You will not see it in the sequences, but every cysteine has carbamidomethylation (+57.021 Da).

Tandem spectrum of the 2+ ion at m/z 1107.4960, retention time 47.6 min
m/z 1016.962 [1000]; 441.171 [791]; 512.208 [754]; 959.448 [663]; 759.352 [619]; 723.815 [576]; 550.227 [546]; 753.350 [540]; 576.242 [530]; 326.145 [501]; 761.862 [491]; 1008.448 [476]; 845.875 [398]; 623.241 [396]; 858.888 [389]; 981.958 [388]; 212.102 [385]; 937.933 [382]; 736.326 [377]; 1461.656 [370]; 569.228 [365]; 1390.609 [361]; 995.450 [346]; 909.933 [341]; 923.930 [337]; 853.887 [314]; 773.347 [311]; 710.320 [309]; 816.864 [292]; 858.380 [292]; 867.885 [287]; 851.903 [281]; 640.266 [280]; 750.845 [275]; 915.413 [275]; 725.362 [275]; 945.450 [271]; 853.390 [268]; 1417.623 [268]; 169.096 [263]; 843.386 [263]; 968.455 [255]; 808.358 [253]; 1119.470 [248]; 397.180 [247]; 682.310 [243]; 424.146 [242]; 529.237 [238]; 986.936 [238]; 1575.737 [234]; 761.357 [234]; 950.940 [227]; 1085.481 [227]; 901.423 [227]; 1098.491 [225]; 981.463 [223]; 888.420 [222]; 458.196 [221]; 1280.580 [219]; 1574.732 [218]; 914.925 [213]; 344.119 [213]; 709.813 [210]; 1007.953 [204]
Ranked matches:
1) APNNDQLASALAQNVSTLADY + a calcium ion in place of two protons (+37.947 Da) (site open) - possible
Measured neutral mass: 2212.977 Da
Assignments: 512.208 b5, 753.350 b7, 623.241 b6-NH3, 736.326 b7-NH3, 1461.656 y14, 1390.609 y13, 640.266 b6, 169.096 b2, 1119.470 y10, 397.180 b4, 1575.737 y15 13C, 1098.491 prec-H2O^2, 1574.732 y15

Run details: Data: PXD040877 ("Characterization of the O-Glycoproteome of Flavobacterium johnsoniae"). The sample was prepared from Flavobacterium johnsoniae UW101. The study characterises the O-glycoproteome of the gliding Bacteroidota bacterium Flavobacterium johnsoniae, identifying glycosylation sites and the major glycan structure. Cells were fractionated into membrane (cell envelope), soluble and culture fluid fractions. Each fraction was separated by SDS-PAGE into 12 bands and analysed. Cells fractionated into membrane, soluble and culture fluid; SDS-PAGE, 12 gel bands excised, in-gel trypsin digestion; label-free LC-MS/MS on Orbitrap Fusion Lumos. Sample conditions: strain: UW101; material: soluble fraction; extract: SDS-PAGE gel bands, trypsin digest. Digest: trypsin. The experiment used Orbitrap Fusion Lumos as its mass spectrometer.